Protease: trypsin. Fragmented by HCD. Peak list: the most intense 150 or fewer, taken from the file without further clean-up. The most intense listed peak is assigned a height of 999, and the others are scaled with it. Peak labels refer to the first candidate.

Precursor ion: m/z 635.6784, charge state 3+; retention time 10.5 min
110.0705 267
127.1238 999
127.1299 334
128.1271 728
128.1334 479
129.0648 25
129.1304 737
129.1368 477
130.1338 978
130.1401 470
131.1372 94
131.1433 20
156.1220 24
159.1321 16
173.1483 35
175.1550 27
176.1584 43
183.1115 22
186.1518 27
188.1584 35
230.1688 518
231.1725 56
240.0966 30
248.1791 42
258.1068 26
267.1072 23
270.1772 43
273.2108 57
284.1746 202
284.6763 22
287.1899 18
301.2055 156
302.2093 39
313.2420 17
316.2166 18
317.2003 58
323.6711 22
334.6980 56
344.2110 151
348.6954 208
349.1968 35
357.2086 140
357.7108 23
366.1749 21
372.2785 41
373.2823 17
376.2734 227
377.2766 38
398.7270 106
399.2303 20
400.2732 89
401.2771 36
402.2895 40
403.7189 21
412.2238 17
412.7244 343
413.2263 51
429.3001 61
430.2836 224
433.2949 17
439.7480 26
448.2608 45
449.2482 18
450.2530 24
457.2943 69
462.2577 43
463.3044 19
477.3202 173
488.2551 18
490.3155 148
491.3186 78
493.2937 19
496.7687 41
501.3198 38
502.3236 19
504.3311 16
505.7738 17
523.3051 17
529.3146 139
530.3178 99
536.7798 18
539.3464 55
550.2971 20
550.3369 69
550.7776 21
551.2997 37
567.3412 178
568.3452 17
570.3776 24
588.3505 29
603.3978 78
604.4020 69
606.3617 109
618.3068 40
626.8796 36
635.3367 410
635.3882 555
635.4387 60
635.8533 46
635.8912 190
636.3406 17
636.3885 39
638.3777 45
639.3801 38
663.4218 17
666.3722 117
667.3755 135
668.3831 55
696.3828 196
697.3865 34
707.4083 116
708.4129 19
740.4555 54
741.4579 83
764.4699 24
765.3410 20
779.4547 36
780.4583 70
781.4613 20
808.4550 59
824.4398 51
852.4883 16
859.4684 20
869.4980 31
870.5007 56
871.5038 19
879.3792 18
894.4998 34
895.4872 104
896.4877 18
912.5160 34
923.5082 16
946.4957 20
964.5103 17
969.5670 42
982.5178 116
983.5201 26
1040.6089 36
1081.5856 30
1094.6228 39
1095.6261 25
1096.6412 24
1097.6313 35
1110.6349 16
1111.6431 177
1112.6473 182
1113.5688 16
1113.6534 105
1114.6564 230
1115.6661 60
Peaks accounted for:
- 376.2734: y_1 +K(tmt)
- 477.3202: y_2 +T
- 606.3617: y_3 +E
- 707.4083: y_4 +T
- 808.4550: y_5 +T
- 895.4872: y_6 +S
- 982.5178: y_7 +S
- 1081.5856: y_8 +V
- 317.2003: b_1 +(tmt)-S
- 430.2836: b_2 +I
- 567.3412: b_3 +H
- 284.1746: b_3^2
- 696.3828: b_4 +E
- 348.6954: b_4^2
- 824.4398: b_5 +Q
- 412.7244: b_5^2
- 923.5082: b_6 +V
- 462.2577: b_6^2
- 505.7738: b_7^2 +S
- 588.3505: y_3-H2O
- 964.5103: y_7-H2O
- 403.7189: b_5-H2O^2
- 496.7687: b_7-H2O^2
- 402.2895: a_2
- 539.3464: a_3
- 240.0966: EQ-H2O internal
- 258.1068: EQ internal
- 267.1072: HE internal
- 110.0705: immonium H
- 230.1688: tag ion
- 127.1238: reporter ion
- 127.1299: reporter ion
- 128.1271: reporter ion
- 128.1334: reporter ion
- 129.1304: reporter ion
- 129.1368: reporter ion
- 130.1338: reporter ion
- 130.1401: reporter ion
- 131.1372: reporter ion
- 131.1433: reporter ion
- 231.1725: tag ion+i
- 284.6763: b_3^2+i
- 349.1968: b_4^2+i
- 377.2766: y_1+i
- 413.2263: b_5^2+i
- 568.3452: b_3+i
- 697.3865: b_4+i
- 708.4129: y_4+i
- 896.4877: y_6+i
- 983.5201: y_7+i
Sequences that fit: {"(tmt)-SIHEQVSSTTETK(tmt)": "99%"}
Calculated monoisotopic mass: 1904.0257 Da
Mass error: -6.4 ppm
Backbone bonds with an ion: 12 of 12
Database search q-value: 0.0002
Likely co-fragmented peptide: (tmt)-AVEHINK(tmt) [z=2] - b_2 400.2732, y_2 490.3155, b_3 529.3146, y_3 603.3978, b_4 666.3722, y_4 740.4555, b_5 779.4547, y_5 869.4980